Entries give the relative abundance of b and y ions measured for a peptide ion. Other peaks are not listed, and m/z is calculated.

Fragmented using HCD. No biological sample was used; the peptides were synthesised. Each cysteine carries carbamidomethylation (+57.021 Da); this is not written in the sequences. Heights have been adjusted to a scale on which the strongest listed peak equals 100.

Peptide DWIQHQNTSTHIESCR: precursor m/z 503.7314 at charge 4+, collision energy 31
175.1190(79) y(1)+
302.1135(52) b(2)+
332.6578(2) y(5)++
335.1496(5) y(2)+
401.1872(63) y(6)++
422.1816(26) y(3)+
450.2058(9) b(11)+++
490.5565(46) y(12)+++
495.2271(65) y(8)++
512.2358(7) b(8)++
533.2427(6) y(13)+++
543.2562(2) b(4)+
545.7509(10) y(9)++
551.2242(67) y(4)+
570.9374(78) y(14)+++
602.7724(24) y(10)++
632.9638(6) y(15)+++
664.3083(45) y(5)+
666.8017(18) y(11)++
680.3151(100) b(5)+
735.3311(81) y(12)++
799.3604(5) y(13)++
801.3672(12) y(6)+
902.4149(8) y(7)+
922.4166(6) b(7)+
989.4469(63) y(8)+
1090.4946(2) y(9)+
1204.5375(8) y(10)+
1332.5961(5) y(11)+

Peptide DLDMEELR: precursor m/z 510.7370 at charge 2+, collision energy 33
175.1190(54) y(1)+
229.1183(11) b(2)+
288.2030(16) y(2)+
339.1680(56) y(5)++
417.2456(7) y(3)+
546.2882(7) y(4)+
677.3287(100) y(5)+

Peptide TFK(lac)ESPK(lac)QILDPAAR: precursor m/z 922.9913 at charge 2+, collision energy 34
175.1190(46) y(1)+
246.1561(5) y(2)+
414.2459(100) y(4)+
449.2395(13) b(3)+
529.2729(6) y(5)+
578.2820(7) b(4)+
642.3569(7) y(6)+
755.4410(7) y(7)+
883.4996(6) y(8)+
1180.6685(41) y(10)+
1267.7004(26) y(11)+
1396.7430(12) y(12)+

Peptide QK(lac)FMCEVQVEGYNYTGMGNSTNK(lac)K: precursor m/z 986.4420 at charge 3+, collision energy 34
147.1128(23) y(1)+
329.1819(31) b(2)+
347.2289(45) y(2)+
461.2718(29) y(3)+
476.2504(24) b(3)+
562.3195(32) y(4)+
607.2908(32) b(4)+
649.3515(34) y(5)+
763.3945(15) y(6)+
820.4159(88) y(7)+
951.4564(21) y(8)+
1008.4778(83) y(9)+
1109.5255(100) y(10)+
1272.5889(34) y(11)+
1386.6318(29) y(12)+
1415.1300(29) y(23)++
1606.7166(14) y(14)+

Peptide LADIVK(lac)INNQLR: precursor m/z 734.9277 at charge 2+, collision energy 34
175.1190(26) y(1)+
185.1284(15) b(2)+
288.2030(7) y(2)+
300.1554(82) b(3)+
413.2395(12) b(4)+
416.2616(5) y(3)+
479.2774(3) y(7)++
512.3079(5) b(5)+
530.3045(8) y(4)+
644.3475(46) y(5)+
712.4240(2) b(6)+
757.4315(64) y(6)+
957.5476(100) y(7)+
1056.6160(79) y(8)+
1169.7001(14) y(9)+
1284.7271(17) y(10)+
1355.7642(3) y(11)+

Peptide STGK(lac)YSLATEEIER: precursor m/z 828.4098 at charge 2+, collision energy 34
175.1190(43) y(1)+
189.0870(12) b(2)+
304.1616(7) y(2)+
417.2456(9) y(3)+
446.2245(13) b(4)+
546.2882(10) y(4)+
675.3308(8) y(5)+
776.3785(34) y(6)+
847.4156(62) y(7)+
960.4996(46) y(8)+
1047.5317(96) y(9)+
1210.5950(100) y(10)+
1410.7111(4) y(11)+
1467.7325(11) y(12)+

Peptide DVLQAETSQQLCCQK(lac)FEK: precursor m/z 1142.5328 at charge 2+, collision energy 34
147.1128(20) y(1)+
215.1026(100) b(2)+
276.1554(13) y(2)+
328.1867(40) b(3)+
423.2238(46) y(3)+
456.2453(32) b(4)+
527.2824(32) b(5)+
623.3399(55) y(4)+
656.3250(14) b(6)+
751.3985(14) y(5)+

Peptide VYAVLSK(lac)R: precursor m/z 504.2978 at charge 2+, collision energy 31
175.1190(13) y(1)+
263.1390(51) b(2)+
288.1792(1) y(4)++
334.1761(34) b(3)+
337.7134(1) y(5)++
375.2350(3) y(2)+
433.2445(3) b(4)+
454.7636(1) y(7)++
462.2671(27) y(3)+
575.3511(48) y(4)+
674.4196(29) y(5)+
745.4567(100) y(6)+
908.5200(12) y(7)+